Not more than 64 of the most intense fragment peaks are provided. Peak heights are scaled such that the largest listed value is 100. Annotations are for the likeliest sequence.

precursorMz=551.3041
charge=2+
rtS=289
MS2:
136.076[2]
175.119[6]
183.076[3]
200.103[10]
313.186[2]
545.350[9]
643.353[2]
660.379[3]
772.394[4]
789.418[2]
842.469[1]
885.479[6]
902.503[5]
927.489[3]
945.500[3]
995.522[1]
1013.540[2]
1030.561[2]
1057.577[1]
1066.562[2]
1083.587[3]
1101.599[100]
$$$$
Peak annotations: y1 +R (175.119); y4 +TLR (545.350); y5 +D (660.379); y6 +E (789.418); y7 +I (902.503); y8 +Q (1030.561); b2 +AQ (200.103); b3 +I (313.186); b8 (927.489); y5-NH3 (643.353); y6-NH3 (772.394); y7-NH3 (885.479); y8-NH3 (1013.540); b2-NH3 (183.076); precursor (1101.599)
Matches:
* AQIEDTLRR - secure
Molecular formula: C45H80N16O16; Monoisotopic mass: 1100.5938 Da; Mass error: -0.2 ppm; Share of listed intensity explained: 92%; Measured neutral mass: 1100.594 Da; Order not fixed by the main ion series: T6-R8

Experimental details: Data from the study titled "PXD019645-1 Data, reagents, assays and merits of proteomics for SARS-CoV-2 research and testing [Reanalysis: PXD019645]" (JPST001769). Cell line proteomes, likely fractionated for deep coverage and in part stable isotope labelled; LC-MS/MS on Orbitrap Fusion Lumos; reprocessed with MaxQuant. Peptides were generated by digestion with trypsin. The mass spectrometer used for acquisition was Orbitrap Fusion Lumos.